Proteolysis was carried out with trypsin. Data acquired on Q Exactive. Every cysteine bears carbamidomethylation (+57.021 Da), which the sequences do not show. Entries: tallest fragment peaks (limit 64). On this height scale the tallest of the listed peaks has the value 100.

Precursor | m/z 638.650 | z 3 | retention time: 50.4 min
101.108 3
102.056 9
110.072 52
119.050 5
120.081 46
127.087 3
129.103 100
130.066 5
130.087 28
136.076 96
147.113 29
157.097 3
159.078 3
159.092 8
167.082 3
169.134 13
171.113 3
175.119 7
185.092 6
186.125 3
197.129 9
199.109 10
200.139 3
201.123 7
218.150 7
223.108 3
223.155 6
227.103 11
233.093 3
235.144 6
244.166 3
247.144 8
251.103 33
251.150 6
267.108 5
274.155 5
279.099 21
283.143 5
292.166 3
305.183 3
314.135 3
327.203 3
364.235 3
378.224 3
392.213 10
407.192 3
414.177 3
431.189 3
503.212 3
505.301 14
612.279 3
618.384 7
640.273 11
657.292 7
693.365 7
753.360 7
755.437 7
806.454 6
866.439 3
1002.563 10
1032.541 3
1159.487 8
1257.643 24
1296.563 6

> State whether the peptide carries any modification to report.
No, there is none to report.

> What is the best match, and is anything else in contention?
KYDYSPEFEHLLSSAK, probability 99%

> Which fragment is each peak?
101.108,a1
102.056,imm. E
110.072,imm. H
120.081,imm. F
129.103,y1-H2O
130.087,y1-NH3
136.076,imm. Y
147.113,y1
157.097,int(SP-CO)
159.078,int(SA)
167.082,int(SP-H2O)
185.092,int(SP)
199.109,int(PE-CO)
200.139,y2-H2O
201.123,y2-NH3
218.150,y2
223.108,int(YS-CO)
223.155,int(HL-CO)
227.103,int(PE)
233.093,int(YS-H2O)
251.103,int(YS)
251.150,int(HL)
267.108,int(EH)
274.155,b2-H2O
279.099,int(YD)
292.166,b2
305.183,y3
314.135,int(SPE)
364.235,int(HLL)
378.224,y7++
392.213,y4
407.192,b3
414.177,int(FEH)
503.212,int(PEFE)
505.301,y5
618.384,y6
640.273,b5-NH3
657.292,b5
753.360,b12-NH3++
755.437,y7
1159.487,b9
1257.643,y11
1296.563,b10